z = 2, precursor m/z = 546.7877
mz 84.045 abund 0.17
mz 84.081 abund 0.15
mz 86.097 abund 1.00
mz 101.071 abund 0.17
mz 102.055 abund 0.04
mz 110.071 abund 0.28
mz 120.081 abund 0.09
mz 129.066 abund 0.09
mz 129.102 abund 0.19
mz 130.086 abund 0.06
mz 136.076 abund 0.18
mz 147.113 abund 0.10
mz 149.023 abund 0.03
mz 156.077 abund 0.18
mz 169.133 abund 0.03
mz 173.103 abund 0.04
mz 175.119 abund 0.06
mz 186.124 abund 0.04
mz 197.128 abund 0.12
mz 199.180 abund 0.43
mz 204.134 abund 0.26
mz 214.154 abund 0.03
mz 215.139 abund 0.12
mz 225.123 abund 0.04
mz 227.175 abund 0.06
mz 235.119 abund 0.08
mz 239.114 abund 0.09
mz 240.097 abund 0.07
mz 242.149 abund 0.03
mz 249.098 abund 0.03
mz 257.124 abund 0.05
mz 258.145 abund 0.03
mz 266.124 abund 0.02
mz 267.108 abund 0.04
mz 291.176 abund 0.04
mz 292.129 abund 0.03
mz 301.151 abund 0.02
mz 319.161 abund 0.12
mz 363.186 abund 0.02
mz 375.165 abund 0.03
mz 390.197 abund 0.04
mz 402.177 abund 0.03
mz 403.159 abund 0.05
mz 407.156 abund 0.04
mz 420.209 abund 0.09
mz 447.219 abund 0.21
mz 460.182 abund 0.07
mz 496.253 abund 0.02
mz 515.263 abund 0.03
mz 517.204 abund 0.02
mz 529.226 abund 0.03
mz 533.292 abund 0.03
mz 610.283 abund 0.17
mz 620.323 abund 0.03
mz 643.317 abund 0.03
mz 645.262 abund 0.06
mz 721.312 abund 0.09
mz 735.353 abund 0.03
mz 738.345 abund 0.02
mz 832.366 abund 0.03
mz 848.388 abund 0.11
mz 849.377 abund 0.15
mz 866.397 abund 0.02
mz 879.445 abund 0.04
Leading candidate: LIQQYGADGK
Confidence: 0.99
PTMs: none | Calculated monoisotopic mass: 1091.5611 Da | Bonds covered: 8 of 9 | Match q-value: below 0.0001 | Source protein: Tegumental antigen (SmTAL12, G4VR24) | Protein positions: 113-122 | Taxon: Schistosoma mansoni
Fragment annotation: 147.11 [y1], 204.13 [y2], 319.16 [y3], 390.20 [y4], 447.22 [y5], 610.28 [y6], 738.35 [y7], 866.40 [y8], 227.18 [b2], 129.10 [y1-H2O], 130.09 [y1-NH3], 186.12 [y2-H2O], 301.15 [y3-H2O], 721.31 [y7-NH3], 848.39 [y8-H2O], 849.38 [y8-NH3], 199.18 [a2], 129.07 [internal-GA], 214.15 [internal-IQ-CO], 242.15 [internal-IQ], 257.12 [internal-QQ], 292.13 [internal-QY], 407.16 [internal-YGAD], 84.05 [imm(Q-NH3)], 84.08 [imm(K-NH3)], 86.10 [imm(L/I)], 101.07 [imm(Q)], 136.08 [imm(Y)]
Probable second peptide in the scan: ELNDSLGSEK, charge 2, m/z 546.26; its peaks: 363.19 [y3], 420.21 [y4], 533.29 [y5], 620.32 [y6], 735.35 [y7]

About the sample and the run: Sample: Schistosoma mansoni. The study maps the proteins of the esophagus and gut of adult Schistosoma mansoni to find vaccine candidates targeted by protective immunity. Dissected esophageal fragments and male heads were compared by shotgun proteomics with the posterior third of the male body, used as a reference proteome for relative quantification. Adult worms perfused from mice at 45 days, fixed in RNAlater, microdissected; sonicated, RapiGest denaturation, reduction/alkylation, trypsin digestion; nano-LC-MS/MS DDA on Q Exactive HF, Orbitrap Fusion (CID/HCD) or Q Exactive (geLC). The sample: material: male head; time: adult, 45 days after mouse infection; sex: male. Digestion protease: trypsin.